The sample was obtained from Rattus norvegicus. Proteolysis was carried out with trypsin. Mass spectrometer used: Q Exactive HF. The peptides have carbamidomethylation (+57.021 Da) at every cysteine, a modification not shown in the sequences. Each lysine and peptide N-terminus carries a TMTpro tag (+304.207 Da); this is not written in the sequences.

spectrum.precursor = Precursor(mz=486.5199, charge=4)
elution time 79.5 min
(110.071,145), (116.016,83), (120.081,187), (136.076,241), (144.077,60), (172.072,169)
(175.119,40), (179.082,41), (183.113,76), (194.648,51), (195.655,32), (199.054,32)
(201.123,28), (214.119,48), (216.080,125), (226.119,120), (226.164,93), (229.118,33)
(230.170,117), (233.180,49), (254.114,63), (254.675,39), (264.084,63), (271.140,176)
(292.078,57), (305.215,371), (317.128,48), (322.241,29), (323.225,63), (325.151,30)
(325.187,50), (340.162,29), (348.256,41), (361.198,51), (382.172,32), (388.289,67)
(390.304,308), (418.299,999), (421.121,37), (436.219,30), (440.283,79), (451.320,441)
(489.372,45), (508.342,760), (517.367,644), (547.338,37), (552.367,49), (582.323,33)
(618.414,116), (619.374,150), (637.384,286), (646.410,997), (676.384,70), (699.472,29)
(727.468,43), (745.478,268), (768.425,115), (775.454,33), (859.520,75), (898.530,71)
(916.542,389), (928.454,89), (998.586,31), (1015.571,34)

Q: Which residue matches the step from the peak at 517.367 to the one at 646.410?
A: The gap amounts to 129.043; the matching residue is glutamate (E) at residue mass 129.043.

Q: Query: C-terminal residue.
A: That is lysine (K).

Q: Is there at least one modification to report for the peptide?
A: The answer is no.

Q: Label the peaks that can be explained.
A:
y1 +K: 451.320
y1(2+): 226.164
y2 +G: 508.342
y2(2+): 254.675
y3 +E: 637.384
y4 +M: 768.425
y5 +C: 928.454
b1 +I: 418.299
b2 +V: 517.367
b3 +E: 646.410
b4 +V: 745.478
b5 +N: 859.520
b6 +G: 916.542
y3-18: 619.374
b4-18: 727.468
b6-18: 898.530
b7-17: 998.586
a1: 390.304
a2: 489.372
a3: 618.414
internal NG-28: 144.077
internal NG: 172.072
internal VE-28: 201.123
internal VN: 214.119
internal VE: 229.118
internal CM-28: 264.084
internal VNG: 271.140
internal CM: 292.078
internal GVC: 317.128
internal CME: 421.121
cleaved tag: 305.215

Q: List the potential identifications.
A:
1. IVEVNGVCMEGK: 99%

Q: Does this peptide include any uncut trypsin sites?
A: None present.

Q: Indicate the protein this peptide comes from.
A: Na(+)/H(+) exchange regulatory cofactor NHE-RF1 (Nherf1, Q9JJ19), residues 196 to 207.

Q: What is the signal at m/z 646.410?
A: At m/z 646.410 the ion is b3, which denotes the first 3 residues (IVE), charge 1+.

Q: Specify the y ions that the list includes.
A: y1, y2, y3, y4 and y5.